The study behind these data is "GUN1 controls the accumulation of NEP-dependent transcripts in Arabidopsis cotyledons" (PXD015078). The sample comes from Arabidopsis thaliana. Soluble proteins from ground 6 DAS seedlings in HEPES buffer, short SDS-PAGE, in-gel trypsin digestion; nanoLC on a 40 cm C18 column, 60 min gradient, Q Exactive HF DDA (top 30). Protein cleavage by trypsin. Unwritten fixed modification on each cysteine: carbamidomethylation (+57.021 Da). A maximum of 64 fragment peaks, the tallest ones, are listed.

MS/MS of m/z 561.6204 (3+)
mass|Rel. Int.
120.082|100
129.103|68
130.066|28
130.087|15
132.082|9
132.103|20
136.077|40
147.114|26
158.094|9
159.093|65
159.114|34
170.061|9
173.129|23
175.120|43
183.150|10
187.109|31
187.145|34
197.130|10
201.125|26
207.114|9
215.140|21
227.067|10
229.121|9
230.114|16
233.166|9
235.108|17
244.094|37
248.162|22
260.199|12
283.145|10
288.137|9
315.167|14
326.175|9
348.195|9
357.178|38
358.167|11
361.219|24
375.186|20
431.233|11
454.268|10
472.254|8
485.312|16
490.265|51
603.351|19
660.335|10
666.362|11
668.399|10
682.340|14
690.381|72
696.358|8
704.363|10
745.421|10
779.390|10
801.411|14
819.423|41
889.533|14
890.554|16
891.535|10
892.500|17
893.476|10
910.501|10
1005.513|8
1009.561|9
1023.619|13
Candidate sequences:
  TQSFLTWESLESVR (confidence 99%)
PTMs: none | Error: +4.9 ppm | Matched intensity: 37% | Observed mass: 1681.839 Da
Labelled peaks:
120.082  Imm-F
690.381  y6
159.093  Imm-W
490.265  y4
175.120  y1
819.423  y7
361.219  y3
603.351  y5
230.114  b2
801.411  y7-18
660.335  b6-18
158.094  y1-17
348.195  internal-SFL
472.254  y4-18
1005.513  y8